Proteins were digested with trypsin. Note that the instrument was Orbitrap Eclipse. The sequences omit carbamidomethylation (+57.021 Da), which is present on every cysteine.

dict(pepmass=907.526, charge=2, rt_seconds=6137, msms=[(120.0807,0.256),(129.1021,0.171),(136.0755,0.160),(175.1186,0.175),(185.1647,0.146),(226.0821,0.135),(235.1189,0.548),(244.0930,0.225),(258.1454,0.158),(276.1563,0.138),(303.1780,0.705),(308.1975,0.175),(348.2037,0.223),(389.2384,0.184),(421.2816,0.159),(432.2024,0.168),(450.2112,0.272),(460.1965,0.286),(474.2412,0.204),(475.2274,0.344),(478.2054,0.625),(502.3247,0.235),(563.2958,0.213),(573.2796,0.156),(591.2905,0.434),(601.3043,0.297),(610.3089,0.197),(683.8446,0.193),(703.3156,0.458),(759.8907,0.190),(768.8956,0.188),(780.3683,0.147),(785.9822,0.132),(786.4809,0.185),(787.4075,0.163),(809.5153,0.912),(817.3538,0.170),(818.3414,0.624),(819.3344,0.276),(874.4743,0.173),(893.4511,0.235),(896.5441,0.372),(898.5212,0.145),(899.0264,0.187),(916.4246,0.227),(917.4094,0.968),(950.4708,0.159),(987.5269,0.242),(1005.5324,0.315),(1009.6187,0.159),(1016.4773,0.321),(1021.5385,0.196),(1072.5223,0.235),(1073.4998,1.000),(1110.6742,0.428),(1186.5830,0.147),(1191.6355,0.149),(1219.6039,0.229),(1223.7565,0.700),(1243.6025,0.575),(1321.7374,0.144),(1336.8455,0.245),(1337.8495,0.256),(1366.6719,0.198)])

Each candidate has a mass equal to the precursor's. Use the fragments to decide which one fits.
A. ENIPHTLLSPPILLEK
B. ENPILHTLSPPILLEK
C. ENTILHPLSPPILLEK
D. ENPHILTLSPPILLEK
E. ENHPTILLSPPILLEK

D: ENPHILTLSPPILLEK. Matched b and y ion counts: 11 for A, 10 for B, 9 for C, 14 for D and 11 for E.

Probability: 99%
Fragment annotation: 276.1563 -> y2; 389.2384 -> y3; 502.3247 -> y4; 809.5153 -> y7; 896.5441 -> y8; 1009.6187 -> y9; 1110.6742 -> y10; 1223.7565 -> y11; 1336.8455 -> y12; 785.9822 -> y14^2+; 244.0930 -> b2; 478.2054 -> b4; 591.2905 -> b5; 1005.5324 -> b9; 129.1021 -> y1-H2O; 258.1454 -> y2-H2O; 226.0821 -> b2-H2O; 460.1965 -> b4-H2O; 573.2796 -> b5-H2O; 787.4075 -> b7-H2O; 987.5269 -> b9-H2O; 450.2112 -> a4; 563.2958 -> a5; 898.5212 -> p-H2O^2+; 899.0264 -> p-NH3^2+; 308.1975 -> internal-PPI; 348.2037 -> internal-PHI; 421.2816 -> internal-PPIL; 786.4809 -> y14^2+ isotope; 1337.8495 -> y12 isotope